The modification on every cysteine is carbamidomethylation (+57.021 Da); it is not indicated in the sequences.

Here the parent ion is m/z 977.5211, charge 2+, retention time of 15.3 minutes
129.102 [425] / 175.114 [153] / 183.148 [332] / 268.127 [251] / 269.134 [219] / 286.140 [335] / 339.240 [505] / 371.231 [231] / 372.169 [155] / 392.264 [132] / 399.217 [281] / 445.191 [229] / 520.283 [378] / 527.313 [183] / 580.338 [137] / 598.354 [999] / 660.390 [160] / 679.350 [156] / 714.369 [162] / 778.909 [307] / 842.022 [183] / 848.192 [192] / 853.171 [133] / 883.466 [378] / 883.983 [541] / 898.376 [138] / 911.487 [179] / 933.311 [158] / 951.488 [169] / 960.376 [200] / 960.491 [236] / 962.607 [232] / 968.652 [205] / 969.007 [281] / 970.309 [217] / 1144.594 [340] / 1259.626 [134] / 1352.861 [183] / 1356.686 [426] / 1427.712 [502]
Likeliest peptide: STPIKAPDTQLQNQGSLR (99%)
Calculated monoisotopic mass: 1953.0280 Da
Intensity explained: 51%
Order taken from the database: S1-T2, L11-R18
Ions assigned: y10 1144.594, y11 1259.626, y12 1356.686, y13 1427.712, y13²⁺ 714.369, y16²⁺ 883.466, b3 286.140, b4 399.217, b5 527.313, b6 598.354, b9 911.487, b10²⁺ 520.283, b3-H2O 268.127, b6-H2O 580.338, p-NH3²⁺ 969.007, internal-PIK 339.240

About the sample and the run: The proteins had been digested by trypsin. The fragmentation method was CID.